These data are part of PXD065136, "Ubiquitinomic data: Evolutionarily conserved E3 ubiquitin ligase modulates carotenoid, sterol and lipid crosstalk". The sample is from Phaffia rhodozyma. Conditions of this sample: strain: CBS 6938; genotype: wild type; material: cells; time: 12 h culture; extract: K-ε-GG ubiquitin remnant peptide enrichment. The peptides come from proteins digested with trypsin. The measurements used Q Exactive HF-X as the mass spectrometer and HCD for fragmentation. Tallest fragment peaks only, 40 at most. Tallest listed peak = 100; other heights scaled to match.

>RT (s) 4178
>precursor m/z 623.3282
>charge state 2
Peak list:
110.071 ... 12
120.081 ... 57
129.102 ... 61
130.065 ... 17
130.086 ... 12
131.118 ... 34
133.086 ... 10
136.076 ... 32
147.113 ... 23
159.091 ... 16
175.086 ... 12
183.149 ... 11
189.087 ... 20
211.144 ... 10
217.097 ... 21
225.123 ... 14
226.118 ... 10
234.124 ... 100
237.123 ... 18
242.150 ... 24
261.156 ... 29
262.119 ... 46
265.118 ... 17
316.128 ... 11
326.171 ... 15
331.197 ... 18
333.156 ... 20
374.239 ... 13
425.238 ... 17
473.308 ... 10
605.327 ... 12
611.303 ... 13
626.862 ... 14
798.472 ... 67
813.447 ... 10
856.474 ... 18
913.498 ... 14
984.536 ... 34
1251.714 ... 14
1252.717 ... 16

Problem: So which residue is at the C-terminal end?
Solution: Lysine, K.

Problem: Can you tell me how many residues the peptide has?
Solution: Number of residues: 11.

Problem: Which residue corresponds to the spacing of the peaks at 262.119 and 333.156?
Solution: The step is 71.037; alanine (A) has residue mass 71.037 and matches it.

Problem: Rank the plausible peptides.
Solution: NFADPVEVINK (99%)

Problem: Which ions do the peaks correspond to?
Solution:
120.081,imm F
129.102,y1-18
130.086,y1-17
147.113,y1
234.124,a2
261.156,y2
262.119,b2
316.128,b3-17
326.171,internal PVE
333.156,b3
374.239,y3
425.238,internal PVEV
473.308,y4
798.472,y7
913.498,y8
984.536,y9